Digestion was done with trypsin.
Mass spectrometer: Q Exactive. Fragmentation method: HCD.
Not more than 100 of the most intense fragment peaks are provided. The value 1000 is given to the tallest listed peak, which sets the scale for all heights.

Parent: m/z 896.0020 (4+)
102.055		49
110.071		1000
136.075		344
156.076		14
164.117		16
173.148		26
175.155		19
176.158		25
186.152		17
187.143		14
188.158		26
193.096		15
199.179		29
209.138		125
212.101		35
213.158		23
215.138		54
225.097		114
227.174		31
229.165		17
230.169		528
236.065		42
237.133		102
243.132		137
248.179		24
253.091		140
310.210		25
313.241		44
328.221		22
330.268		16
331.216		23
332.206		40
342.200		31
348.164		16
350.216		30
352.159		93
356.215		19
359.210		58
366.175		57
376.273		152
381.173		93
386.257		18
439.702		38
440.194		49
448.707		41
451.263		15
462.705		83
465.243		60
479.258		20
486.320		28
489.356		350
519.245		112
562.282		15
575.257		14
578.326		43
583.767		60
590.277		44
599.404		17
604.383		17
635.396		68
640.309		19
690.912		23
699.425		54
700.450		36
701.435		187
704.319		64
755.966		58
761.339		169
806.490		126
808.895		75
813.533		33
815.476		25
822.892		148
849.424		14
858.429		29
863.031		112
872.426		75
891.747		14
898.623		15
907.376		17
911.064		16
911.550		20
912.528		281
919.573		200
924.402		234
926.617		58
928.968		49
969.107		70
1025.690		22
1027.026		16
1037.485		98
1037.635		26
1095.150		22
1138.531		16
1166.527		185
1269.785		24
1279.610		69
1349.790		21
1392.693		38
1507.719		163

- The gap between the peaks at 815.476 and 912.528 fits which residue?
  The gap amounts to 97.052; the matching residue is proline (P) at residue mass 97.053.

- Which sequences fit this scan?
  (tmt)-EC(cam)ANGYLELLDHVLLTLQK(tmt)PNPDLK(tmt) (prob. 0.99)

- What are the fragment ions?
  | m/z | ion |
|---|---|
| 102.055 | Imm-E |
| 110.071 | Imm-H |
| 136.075 | Imm-Y |
| 187.143 | internal LT-CO |
| 199.179 | internal LL-CO |
| 209.138 | internal HV-CO |
| 212.101 | internal PN |
| 213.158 | internal VL |
| 215.138 | internal LT |
| 225.097 | internal DH-CO |
| 227.174 | internal LL |
| 230.169 | whole tag |
| 237.133 | internal HV |
| 243.132 | internal LE |
| 253.091 | internal DH |
| 310.210 | internal LLT-H2O |
| 328.221 | internal LLT |
| 331.216 | a1 |
| 342.200 | internal LLD |
| 350.216 | internal HVL |
| 352.159 | internal DHV |
| 356.215 | internal LEL |
| 359.210 | b1 |
| 366.175 | internal LDH |
| 376.273 | y1 |
| 465.243 | internal LDHV |
| 479.258 | internal LLDH |
| 486.320 | internal QK(tmt) |
| 489.356 | y2 |
| 519.245 | b2 |
| 562.282 | a3 |
| 590.277 | b3 |
| 599.404 | internal LQK(tmt) |
| 604.383 | y3 |
| 635.396 | y7 2+ |
| 690.912 | y8-NH3 2+ |
| 699.425 | y8 2+ |
| 700.450 | internal TLQK(tmt) |
| 701.435 | y4 |
| 704.319 | b4 |
| 755.966 | y9 2+ |
| 761.339 | b5 |
| 806.490 | y10 2+ |
| 815.476 | y5 |
| 822.892 | b12 2+ |
| 863.031 | y11 2+ |
| 872.426 | b13 2+ |
| 891.747 | precursor-NH3 4+ |
| 907.376 | b6-NH3 |
| 911.064 | y12-NH3 2+ |
| 912.528 | y6 |
| 919.573 | y12 2+ |
| 924.402 | b6 |
| 928.968 | b14 2+ |
| 969.107 | y13 2+ |
| 1027.026 | b16-H2O 2+ |
| 1037.485 | b7 |
| 1037.635 | y14 2+ |
| 1095.150 | y15 2+ |
| 1138.531 | a8 |
| 1166.527 | b8 |
| 1269.785 | y7 |
| 1279.610 | b9 |
| 1392.693 | b10 |
| 1507.719 | b11 |

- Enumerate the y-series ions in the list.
  y1, y2, y3, y4, y5, y6, y7, y8, y9, y10, y11, y12, y13, y14 and y15.

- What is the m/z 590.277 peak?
  Assignment for m/z 590.277: b3, i.e. the first 3 residues (ECA), charge 1+.

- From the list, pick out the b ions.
  b1, b2, b3, b4, b5, b6, b7, b8, b9, b10, b11, b12, b13 and b14.